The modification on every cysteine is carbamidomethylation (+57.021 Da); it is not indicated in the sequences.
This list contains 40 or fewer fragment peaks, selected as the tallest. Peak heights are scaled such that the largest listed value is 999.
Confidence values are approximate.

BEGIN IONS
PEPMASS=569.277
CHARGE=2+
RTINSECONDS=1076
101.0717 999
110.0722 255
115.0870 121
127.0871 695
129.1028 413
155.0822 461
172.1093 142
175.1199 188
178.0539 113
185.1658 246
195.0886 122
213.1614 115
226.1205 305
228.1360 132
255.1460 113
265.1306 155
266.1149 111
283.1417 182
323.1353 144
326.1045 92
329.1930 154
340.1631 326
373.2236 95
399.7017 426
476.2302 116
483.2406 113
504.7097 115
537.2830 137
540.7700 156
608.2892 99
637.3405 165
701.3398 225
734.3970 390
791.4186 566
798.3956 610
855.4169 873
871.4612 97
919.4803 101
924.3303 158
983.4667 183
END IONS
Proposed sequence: GPQGPPQM(+15.99)GPR
Confidence: 99%
PTMs: oxidation on M8
Matched intensity: 74%
Protein match: Photosystem I reaction center subunit VI, chloroplastic (AXG93_1838s1400, A0A176WF41)
Labelled peaks: 101.0717 (Imm-Q) | 855.4169 (y8) | 127.0871 (a2) | 798.3956 (y7) | 791.4186 (y8-CH4SO) | 155.0822 (b2) | 399.7017 (y7++) | 734.3970 (y7-CH4SO) | 340.1631 (b4) | 226.1205 (PQ internal) | 701.3398 (y6) | 175.1199 (y1) | 283.1417 (b3) | 637.3405 (y6-CH4SO) | 540.7700 (y10++) | 265.1306 (b3-H2O) | 329.1930 (y3) | 323.1353 (b4-NH3) | 537.2830 (precursor-CH4SO++) | 476.2302 (y4) | 255.1460 (a3) | 266.1149 (b3-NH3) | 919.4803 (y9-CH4SO)

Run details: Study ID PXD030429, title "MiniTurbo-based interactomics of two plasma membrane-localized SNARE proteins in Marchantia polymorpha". The sample under study is from Marchantia polymorpha. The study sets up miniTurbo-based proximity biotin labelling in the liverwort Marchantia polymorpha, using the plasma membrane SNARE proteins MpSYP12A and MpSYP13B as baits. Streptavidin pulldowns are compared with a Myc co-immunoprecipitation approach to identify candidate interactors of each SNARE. Cleavage enzyme: trypsin. Precursors were fragmented using HCD; instrument: Q Exactive.